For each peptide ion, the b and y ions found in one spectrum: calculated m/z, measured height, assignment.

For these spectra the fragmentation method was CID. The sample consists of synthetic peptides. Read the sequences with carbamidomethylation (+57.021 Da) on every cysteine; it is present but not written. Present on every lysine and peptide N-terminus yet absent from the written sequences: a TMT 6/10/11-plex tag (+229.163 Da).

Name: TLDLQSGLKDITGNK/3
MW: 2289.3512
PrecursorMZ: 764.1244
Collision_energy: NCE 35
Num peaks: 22
331.22 9 b1
376.28 36 y1
444.30 9 b2
547.34 27 y3
559.33 64 b3
617.38 18 y7²⁺
648.39 36 y4
672.41 18 b4
673.92 9 y8²⁺
702.43 27 y9²⁺
707.94 36 b9²⁺
745.95 36 y10²⁺
800.47 18 b5
809.98 9 y11²⁺
821.99 9 b11²⁺
866.52 100 y12²⁺
872.52 18 b12²⁺
876.50 27 y6
924.04 9 y13²⁺
958.05 36 b14²⁺
980.58 9 y14²⁺
1057.61 18 b8

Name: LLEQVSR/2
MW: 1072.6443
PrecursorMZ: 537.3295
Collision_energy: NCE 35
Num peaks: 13
175.12 23 y1
245.14 13 y4²⁺
262.15 6 y2
343.25 50 b1
361.22 7 y3
456.34 45 b2
489.28 72 y4
585.38 95 b3
618.32 30 y5
713.44 100 b4
731.40 94 y6
812.51 74 b5
899.54 58 b6

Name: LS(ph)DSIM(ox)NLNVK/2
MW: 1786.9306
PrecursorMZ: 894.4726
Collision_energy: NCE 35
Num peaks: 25
343.25 20 b1
376.28 77 y1
475.34 29 y2
482.28 1 y6²⁺
510.25 12 b2
538.82 2 y7²⁺
582.34 3 y8²⁺
589.39 36 y3
625.28 66 b3
639.85 2 y9²⁺
702.47 18 y4
712.31 10 b4
723.35 4 y10²⁺
816.51 49 y5
825.40 11 b5
963.55 34 y6
972.43 11 b6
1076.63 13 y7
1086.47 14 b7
1163.67 100 y8
1199.56 10 b8
1278.69 36 y9
1313.60 14 b9
1412.67 28 b10
1445.69 10 y10

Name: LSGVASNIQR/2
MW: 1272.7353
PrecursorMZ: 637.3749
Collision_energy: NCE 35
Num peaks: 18
303.18 4 y2
343.25 40 b1
344.69 17 y6²⁺
416.26 6 y3
430.29 19 b2
487.31 20 b3
530.30 4 y4
586.38 41 b4
617.34 16 y5
657.41 26 b5
688.37 26 y6
744.45 10 b6
787.44 12 y7
844.46 26 y8
858.49 46 b7
931.50 100 y9
971.57 35 b8
1099.63 36 b9

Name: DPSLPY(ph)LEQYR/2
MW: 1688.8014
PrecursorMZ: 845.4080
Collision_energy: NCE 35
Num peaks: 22
338.18 4 y2
345.20 77 b1
442.25 2 b2
466.24 14 y3
524.73 2 y7²⁺
529.28 18 b3
595.28 4 y4
624.79 9 y9²⁺
642.37 48 b4
673.31 8 y10²⁺
708.37 10 y5
739.42 1 b5
951.40 3 y6
982.45 4 b6
1048.45 68 y7
1095.53 3 b7
1161.53 20 y8
1224.58 10 b8
1248.57 15 y9
1345.62 100 y10
1352.63 6 b9
1515.70 6 b10

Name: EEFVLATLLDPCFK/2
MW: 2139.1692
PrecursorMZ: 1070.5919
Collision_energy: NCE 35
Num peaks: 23
359.21 2 b1
376.28 4 y1
488.26 5 b2
523.34 3 y2
635.32 11 b3
683.37 2 y3
734.39 17 b4
780.43 100 y4
847.48 14 b5
895.45 14 y5
918.51 17 b6
1008.54 12 y6
1019.56 11 b7
1121.62 4 y7
1132.65 5 b8
1222.67 8 y8
1245.73 10 b9
1293.71 6 y9
1360.76 42 b10
1406.79 5 y10
1505.86 1 y11
1652.93 1 y12
1764.91 6 b13

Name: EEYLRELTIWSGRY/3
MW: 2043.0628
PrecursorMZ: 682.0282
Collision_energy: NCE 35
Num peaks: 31
338.18 2 y2
359.21 15 b1
395.20 6 y3
441.73 5 y7²⁺
460.76 42 b5²⁺
482.24 25 y4
488.26 42 b2
498.27 3 y8²⁺
525.28 37 b6²⁺
562.79 2 y9²⁺
581.82 18 b7²⁺
632.34 46 b8²⁺
640.84 6 y10²⁺
651.32 51 b3
668.32 66 y5
688.88 35 b9²⁺
697.38 26 y11²⁺
764.40 35 b4
778.91 100 y12²⁺
781.40 85 y6
825.44 43 b11²⁺
843.44 54 y13²⁺
853.95 55 b12²⁺
882.45 45 y7
920.50 3 b5
932.00 3 b13²⁺
995.53 26 y8
1124.57 25 y9
1162.63 2 b7
1263.68 5 b8
1376.76 5 b9

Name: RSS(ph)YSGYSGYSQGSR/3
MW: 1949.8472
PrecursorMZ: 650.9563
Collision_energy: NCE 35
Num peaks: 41
193.64 7 b1²⁺
237.16 6 b2²⁺
262.15 9 y2
319.17 10 y3
320.65 11 b3²⁺
349.17 4 y6²⁺
377.68 5 y7²⁺
386.27 6 b1
402.19 8 b4²⁺
421.19 3 y8²⁺
445.70 17 b5²⁺
447.23 22 y4
473.30 9 b2
474.21 19 b6²⁺
502.73 5 y9²⁺
531.24 7 y10²⁺
534.26 42 y5
555.74 72 b7²⁺
574.75 10 y11²⁺
599.26 22 b8²⁺
627.77 25 b9²⁺
640.30 23 b3
656.28 1 y12²⁺
697.33 24 y6
709.30 31 b10²⁺
739.78 3 y13²⁺
752.82 6 b11²⁺
754.35 92 y7
783.30 2 y14²⁺
803.37 8 b4
816.85 11 b12²⁺
841.38 100 y8
845.36 9 b13²⁺
888.88 8 b14²⁺
890.40 8 b5
947.42 2 b6
1004.44 29 y9
1061.46 70 y10
1110.48 2 b7
1148.50 32 y11
1311.56 11 y12

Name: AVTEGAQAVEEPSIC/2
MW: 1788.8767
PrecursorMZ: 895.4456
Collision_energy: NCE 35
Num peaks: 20
292.13 3 y2
379.16 1 y3
400.28 2 b2
476.22 66 y4
501.32 1 b3
605.26 19 y5
630.37 3 b4
734.30 32 y6
758.42 5 b6
833.37 11 y7
904.41 1 y8
957.52 15 b8
1032.47 3 y9
1056.59 57 b9
1160.53 1 y11
1185.63 44 b10
1314.67 100 b11
1390.62 1 y13
1498.76 2 b13
1611.84 3 b14

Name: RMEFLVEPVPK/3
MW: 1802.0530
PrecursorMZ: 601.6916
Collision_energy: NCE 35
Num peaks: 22
237.17 10 y2²⁺
323.68 3 b3²⁺
335.23 3 y4²⁺
376.28 9 y1
397.22 3 b4²⁺
453.76 14 b5²⁺
473.33 100 y2
503.29 18 b6²⁺
567.81 73 b7²⁺
572.40 4 y3
616.34 40 b8²⁺
646.35 1 b3
665.87 66 b9²⁺
669.45 46 y4
714.40 1 b10²⁺
793.42 1 b4
798.49 5 y5
897.56 1 y6
906.51 6 b5
1005.58 8 b6
1134.62 13 b7
1330.74 2 b9